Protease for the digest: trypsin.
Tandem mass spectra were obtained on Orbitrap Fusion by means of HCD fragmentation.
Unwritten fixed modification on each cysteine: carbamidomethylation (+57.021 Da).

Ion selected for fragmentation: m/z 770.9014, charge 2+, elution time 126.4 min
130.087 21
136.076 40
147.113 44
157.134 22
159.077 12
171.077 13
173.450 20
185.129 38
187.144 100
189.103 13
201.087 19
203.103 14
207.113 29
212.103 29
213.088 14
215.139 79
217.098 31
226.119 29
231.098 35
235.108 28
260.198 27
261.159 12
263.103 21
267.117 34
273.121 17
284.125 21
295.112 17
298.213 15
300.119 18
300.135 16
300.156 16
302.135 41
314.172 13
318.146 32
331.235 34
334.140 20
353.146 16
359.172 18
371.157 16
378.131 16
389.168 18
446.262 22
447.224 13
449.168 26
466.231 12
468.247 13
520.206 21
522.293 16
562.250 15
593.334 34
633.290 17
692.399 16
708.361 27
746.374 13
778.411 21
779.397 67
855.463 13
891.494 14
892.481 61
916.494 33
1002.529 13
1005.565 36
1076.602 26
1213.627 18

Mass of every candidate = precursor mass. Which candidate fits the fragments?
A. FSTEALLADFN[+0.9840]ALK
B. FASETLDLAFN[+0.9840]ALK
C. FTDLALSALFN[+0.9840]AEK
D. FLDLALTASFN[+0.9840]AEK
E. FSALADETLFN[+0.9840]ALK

A
In terms of matched b and y ions, the counts are 11 for A, 7 for B, 1 for C, 2 for D and 6 for E.

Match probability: 99%
Peaks accounted for:
- 779.397: y7
- 892.481: y8
- 147.113: y1
- 302.135: int. TEA
- 1005.565: y9
- 593.334: y5
- 331.235: y3
- 318.146: b3-H2O
- 217.098: b2-H2O
- 207.113: a2
- 235.108: b2
- 708.361: y6
- 260.198: y2
- 1076.602: y10
- 449.168: int. ADFN[+0.9840]
- 446.262: y4
- 284.125: int. TEA-H2O
- 130.087: y1-NH3
- 334.140: int. ADF
- 389.168: int. STEA
- 300.156: int. LAD
- 378.131: int. DFN[+0.9840]
- 298.213: int. ALL
- 447.224: int. LADF
- 314.172: int. EAL